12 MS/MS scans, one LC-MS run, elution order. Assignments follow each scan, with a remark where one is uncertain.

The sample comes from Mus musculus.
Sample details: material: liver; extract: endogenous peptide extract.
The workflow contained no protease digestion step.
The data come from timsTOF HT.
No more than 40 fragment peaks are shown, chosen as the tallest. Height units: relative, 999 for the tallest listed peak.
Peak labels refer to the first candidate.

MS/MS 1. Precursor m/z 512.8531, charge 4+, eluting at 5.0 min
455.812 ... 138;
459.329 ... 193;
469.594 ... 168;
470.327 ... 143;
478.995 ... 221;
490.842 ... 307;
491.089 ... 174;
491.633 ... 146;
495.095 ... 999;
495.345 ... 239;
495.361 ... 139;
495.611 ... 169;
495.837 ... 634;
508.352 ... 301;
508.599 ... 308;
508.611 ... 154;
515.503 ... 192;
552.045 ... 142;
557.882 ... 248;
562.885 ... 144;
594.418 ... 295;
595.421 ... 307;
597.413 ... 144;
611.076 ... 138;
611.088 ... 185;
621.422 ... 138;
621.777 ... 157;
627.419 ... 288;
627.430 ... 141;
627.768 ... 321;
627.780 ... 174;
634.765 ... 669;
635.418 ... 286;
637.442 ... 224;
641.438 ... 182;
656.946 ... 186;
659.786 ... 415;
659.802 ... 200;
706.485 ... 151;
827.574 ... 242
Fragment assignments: 621.422: y11++ | 656.946: y12++ | 706.485: y13++ | 594.418: y16+++ | 627.430: y17+++ | 659.786: y18+++ | 495.095: y18++++ | 637.442: b6 | 634.765: b18+++ | 508.352: precursor-H2O++++ | 508.599: precursor-NH3++++ | 495.345: y18++++ iso1
First choice: APVKKLVAKGGKKKKQVLK
ID confidence: 90%
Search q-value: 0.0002

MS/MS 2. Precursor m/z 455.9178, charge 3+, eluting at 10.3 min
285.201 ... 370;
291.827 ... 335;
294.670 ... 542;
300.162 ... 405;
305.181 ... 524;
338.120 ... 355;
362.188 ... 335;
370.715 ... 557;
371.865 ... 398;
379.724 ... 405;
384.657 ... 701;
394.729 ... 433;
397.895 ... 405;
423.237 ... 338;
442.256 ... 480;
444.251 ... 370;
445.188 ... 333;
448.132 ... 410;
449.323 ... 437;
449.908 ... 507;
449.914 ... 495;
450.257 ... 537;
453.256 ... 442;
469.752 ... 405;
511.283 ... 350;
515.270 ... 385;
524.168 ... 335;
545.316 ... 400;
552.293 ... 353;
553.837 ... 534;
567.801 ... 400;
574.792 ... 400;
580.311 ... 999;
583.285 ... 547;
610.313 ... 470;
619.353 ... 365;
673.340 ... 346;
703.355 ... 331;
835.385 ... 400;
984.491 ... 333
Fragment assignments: 305.181: y3 | 580.311: y5 | 673.340: b6 | 574.792: b10++ | 610.313: b11++ | 449.914: precursor-H2O+++
First choice: EMRKAGIFQSAK
ID confidence: 90%
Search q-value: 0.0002

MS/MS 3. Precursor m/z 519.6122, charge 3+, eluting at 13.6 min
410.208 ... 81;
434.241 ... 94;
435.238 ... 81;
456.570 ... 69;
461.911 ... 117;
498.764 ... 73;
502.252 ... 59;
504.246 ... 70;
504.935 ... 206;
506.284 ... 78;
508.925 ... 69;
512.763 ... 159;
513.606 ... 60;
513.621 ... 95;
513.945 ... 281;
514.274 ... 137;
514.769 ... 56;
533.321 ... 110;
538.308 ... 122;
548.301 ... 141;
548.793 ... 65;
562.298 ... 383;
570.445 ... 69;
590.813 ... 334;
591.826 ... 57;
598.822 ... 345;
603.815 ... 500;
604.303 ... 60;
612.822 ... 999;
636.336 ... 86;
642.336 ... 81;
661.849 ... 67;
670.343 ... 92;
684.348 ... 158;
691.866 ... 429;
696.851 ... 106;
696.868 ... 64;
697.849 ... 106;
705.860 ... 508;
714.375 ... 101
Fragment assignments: 434.241: y3 | 636.336: y10++ | 512.763: b8++ | 562.298: b9++ | 612.822: b10++ | 705.860: b11++ | 538.308: b4-NH3 | 504.246: b8-NH3++ | 603.815: b10-H2O++ | 604.303: b10-NH3++ | 696.851: b11-H2O++ | 513.606: precursor-H2O+++
First choice: RELRPNEEVTWK
ID confidence: 90%
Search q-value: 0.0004

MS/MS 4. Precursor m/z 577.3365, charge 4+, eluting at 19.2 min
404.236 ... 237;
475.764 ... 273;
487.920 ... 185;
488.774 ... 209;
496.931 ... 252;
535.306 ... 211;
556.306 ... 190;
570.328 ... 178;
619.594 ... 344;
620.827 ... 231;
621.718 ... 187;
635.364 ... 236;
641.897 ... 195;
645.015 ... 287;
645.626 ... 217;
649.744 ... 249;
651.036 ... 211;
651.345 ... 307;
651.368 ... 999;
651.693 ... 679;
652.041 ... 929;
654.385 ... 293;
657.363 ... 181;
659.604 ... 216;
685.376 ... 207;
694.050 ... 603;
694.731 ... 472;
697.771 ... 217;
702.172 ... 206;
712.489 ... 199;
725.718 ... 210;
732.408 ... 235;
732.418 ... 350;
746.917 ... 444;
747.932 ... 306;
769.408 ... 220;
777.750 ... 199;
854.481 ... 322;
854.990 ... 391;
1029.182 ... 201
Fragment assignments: 404.236: y12+++ | 654.385: y13++ | 746.917: y15++ | 854.481: y17++ | 651.368: y19+++ | 694.050: y21+++ | 854.990: y17++ iso1
First choice: IIGAPFSKGQPRGGVEKGPAALR
ID confidence: 90%
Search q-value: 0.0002

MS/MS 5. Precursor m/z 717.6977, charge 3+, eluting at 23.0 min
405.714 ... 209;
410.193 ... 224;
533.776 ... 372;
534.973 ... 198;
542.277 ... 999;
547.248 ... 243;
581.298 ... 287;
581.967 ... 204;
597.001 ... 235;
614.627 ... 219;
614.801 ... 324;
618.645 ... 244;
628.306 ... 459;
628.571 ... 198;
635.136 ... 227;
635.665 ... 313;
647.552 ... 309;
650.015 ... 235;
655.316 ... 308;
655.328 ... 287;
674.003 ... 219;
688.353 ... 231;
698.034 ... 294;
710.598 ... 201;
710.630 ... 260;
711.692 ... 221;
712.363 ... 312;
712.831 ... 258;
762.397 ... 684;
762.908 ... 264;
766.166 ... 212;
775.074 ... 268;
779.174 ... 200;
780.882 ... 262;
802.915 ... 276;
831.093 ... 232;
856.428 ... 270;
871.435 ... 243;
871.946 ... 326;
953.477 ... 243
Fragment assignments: 410.193: y3 | 547.248: y4 | 762.397: y13++ | 628.306: b6 | 542.277: b10++ | 655.328: b12++ | 802.915: b15++ | 871.435: b16++ | 953.477: y8-H2O | 711.692: precursor-H2O+++
First choice: LERGGDPTKEPEPVVHYDI
ID confidence: 90%
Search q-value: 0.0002

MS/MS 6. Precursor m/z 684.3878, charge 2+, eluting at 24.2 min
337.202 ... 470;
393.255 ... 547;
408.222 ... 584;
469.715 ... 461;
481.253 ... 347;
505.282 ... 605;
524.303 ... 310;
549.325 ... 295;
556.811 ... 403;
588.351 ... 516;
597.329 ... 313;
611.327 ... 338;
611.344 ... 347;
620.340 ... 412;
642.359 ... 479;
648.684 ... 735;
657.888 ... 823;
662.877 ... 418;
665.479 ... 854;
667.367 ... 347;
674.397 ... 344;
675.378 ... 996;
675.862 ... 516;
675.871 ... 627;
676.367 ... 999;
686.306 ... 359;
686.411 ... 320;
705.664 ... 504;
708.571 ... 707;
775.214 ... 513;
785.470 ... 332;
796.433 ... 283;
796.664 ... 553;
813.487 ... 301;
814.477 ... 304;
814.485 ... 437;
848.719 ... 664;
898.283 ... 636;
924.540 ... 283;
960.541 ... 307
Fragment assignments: 408.222: y4 | 796.433: y8 | 924.540: y9 | 813.487: b7 | 960.541: b8 | 611.327: b11++ | 597.329: y11-H2O++ | 611.344: b5-H2O | 675.378: precursor-H2O++ | 675.871: precursor-NH3++ | 676.367: precursor-NH3++ iso1
First choice: RTWKGAIFGGFK
ID confidence: 90%
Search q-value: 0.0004

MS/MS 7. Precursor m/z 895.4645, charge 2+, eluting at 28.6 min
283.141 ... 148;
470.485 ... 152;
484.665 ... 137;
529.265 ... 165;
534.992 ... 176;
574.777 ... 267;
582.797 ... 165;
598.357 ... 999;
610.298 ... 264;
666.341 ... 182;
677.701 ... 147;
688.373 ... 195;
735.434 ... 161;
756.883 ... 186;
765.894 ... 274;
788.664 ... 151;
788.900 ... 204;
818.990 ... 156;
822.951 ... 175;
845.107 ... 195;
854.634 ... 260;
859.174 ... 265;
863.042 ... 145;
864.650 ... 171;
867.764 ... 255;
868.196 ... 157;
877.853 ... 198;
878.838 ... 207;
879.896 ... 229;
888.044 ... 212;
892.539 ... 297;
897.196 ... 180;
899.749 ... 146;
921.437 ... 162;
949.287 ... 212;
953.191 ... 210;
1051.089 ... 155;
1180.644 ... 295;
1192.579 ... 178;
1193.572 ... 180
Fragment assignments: 598.357: y6 | 1180.644: y12 | 610.298: b9 | 1192.579: b15 | 283.141: internal GPQ
First choice: GAAGAGPGAGPQQATPGALLQ
ID confidence: 60%

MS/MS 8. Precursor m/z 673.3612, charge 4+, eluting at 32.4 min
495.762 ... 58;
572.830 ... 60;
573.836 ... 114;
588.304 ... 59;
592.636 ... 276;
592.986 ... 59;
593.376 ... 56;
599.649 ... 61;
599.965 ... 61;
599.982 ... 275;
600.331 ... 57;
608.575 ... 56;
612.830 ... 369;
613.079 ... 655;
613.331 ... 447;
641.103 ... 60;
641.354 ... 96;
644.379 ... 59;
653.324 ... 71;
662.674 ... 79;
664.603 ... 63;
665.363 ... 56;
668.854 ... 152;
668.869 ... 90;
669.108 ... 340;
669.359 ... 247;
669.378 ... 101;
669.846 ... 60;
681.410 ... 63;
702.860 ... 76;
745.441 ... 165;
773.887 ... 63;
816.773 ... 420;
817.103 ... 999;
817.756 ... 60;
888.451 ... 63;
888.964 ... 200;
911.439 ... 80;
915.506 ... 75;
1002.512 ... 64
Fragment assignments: 745.441: y5 | 572.830: y9++ | 888.451: y15++ | 592.636: y15+++ | 816.773: y21+++ | 612.830: y21++++ | 641.103: y22++++ | 681.410: b6 | 915.506: b8 | 773.887: b14++ | 668.854: precursor-H2O++++ | 669.108: precursor-NH3++++ | 613.079: y21++++ iso1 | 613.331: y21++++ iso2 | 641.354: y22++++ iso1 | 669.359: precursor-NH3++++ iso1 | 817.103: y21+++ iso1
First choice: ELPGRKYAPGYNAEVGDKWIWLK
ID confidence: 60%

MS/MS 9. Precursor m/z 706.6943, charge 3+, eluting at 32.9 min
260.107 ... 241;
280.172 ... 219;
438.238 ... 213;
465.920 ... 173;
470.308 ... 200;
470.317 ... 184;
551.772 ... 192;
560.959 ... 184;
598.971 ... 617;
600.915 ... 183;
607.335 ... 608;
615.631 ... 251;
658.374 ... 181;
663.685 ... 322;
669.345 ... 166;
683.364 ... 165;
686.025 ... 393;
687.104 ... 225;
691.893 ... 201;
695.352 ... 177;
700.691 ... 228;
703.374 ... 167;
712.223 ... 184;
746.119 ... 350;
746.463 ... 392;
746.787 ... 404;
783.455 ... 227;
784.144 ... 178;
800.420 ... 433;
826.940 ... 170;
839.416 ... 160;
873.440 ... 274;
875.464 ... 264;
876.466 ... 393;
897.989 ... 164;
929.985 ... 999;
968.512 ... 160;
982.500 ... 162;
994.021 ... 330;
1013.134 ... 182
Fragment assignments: 875.464: y7 | 438.238: y7++ | 607.335: y11++ | 873.440: y15++ | 929.985: y16++ | 994.021: y17++ | 260.107: b2 | 897.989: y16-CH4SO++ | 700.691: precursor-H2O+++
First choice: MQIM[Oxidation]THFPGAISDKIYIH
ID confidence: 90%
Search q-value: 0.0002

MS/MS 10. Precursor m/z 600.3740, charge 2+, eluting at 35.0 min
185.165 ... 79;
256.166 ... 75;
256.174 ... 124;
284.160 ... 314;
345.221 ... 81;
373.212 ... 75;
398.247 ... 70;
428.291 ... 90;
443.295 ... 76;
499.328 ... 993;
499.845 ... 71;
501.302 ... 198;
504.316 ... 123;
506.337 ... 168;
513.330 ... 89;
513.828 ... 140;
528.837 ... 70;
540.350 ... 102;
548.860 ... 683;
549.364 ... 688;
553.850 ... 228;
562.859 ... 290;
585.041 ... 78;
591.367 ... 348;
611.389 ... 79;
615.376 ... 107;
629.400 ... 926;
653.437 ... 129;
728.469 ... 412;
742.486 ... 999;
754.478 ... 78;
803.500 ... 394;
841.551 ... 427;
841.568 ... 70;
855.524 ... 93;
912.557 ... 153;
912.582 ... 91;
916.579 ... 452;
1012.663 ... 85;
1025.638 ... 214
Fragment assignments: 803.500: y8 | 916.579: y9 | 284.160: b3 | 653.437: b6 | 754.478: b7 | 855.524: b8 | 912.557: b9 | 1025.638: b10 | 513.330: b10++ | 562.859: b11++ | 506.337: y10-H2O++ | 504.316: b10-H2O++ | 553.850: b11-H2O++ | 256.166: a3 | 591.367: precursor-H2O++
First choice: [Acetyl]-AGLLKKTTGLVG
ID confidence: 99%
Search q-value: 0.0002

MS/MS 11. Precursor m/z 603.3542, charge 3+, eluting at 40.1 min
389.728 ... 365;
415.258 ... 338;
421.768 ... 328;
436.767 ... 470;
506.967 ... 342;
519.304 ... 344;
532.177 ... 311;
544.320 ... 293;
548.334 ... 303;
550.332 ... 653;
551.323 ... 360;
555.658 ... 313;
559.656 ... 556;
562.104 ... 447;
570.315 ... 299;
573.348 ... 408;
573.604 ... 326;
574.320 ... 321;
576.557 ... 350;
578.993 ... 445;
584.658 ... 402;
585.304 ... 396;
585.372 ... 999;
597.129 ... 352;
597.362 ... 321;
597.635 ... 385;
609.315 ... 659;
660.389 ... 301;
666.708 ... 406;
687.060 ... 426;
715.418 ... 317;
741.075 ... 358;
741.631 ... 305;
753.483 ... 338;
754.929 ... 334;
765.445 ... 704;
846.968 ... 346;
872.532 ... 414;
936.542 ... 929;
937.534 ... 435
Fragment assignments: 936.542: y7 | 519.304: y8++ | 754.929: y12++ | 872.532: b8 | 436.767: b8++ | 765.445: b13++ | 753.483: b7-H2O | 597.362: precursor-H2O+++
First choice: SVLKNTKTPVKFWFL
ID confidence: 90%
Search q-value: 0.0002

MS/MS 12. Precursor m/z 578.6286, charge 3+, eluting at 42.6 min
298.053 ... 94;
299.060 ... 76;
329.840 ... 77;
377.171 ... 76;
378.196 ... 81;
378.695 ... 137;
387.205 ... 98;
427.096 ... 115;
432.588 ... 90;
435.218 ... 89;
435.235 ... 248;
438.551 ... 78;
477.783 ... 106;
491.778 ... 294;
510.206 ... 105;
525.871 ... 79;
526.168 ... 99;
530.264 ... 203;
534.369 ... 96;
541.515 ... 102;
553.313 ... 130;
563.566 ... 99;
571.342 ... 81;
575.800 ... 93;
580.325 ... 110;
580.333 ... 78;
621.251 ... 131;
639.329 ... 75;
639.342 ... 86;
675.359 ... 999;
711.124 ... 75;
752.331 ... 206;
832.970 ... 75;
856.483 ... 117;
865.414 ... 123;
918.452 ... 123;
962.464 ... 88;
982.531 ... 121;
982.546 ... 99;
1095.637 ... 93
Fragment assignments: 752.331: y7 | 865.414: y8 | 962.464: y9 | 530.264: y10++ | 675.359: b6 | 435.235: b8++ | 982.546: b9 | 491.778: b9++ | 378.196: b7-NH3++
First choice: TQLGM[Oxidation]KPPLTSCKAEN
ID confidence: 90%
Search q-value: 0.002